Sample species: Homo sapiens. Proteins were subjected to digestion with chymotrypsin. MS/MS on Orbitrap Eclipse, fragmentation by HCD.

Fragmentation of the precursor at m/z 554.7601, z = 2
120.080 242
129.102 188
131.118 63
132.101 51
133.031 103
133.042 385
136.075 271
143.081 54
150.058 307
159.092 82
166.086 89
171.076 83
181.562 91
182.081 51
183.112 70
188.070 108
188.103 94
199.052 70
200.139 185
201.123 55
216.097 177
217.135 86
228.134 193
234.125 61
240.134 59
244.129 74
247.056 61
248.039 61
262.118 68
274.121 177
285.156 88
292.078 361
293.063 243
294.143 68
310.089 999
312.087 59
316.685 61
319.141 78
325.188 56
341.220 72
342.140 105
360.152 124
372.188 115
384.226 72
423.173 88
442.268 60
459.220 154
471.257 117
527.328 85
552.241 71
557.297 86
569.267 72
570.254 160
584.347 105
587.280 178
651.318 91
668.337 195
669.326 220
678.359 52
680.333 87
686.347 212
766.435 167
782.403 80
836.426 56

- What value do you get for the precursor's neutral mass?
  (m/z − 1.00728) × 2 = 1107.506 Da.

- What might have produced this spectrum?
  NTSGVQVIC[+57.0215]M
Est. probability: 99%

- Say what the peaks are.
  133.042 = imm C(cam), 150.058 = y1, 188.103 = a2, 216.097 = b2, 244.129 = internal SGV, 285.156 = internal GVQ, 292.078 = y2-H2O, 310.089 = y2, 341.220 = internal QVI, 342.140 = b4-H2O, 360.152 = b4, 372.188 = internal SGVQ, 384.226 = internal GVQV, 423.173 = y3, 459.220 = b5, 569.267 = b6-H2O, 570.254 = b6-NH3, 587.280 = b6, 668.337 = b7-H2O, 669.326 = b7-NH3, 686.347 = b7, 782.403 = b8-NH3

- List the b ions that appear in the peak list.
  b2, b4, b5, b6 and b7.

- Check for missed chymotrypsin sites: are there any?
  No, none.

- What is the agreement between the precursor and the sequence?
  The calculated m/z comes out at 554.7599, for an error of +0.3 ppm.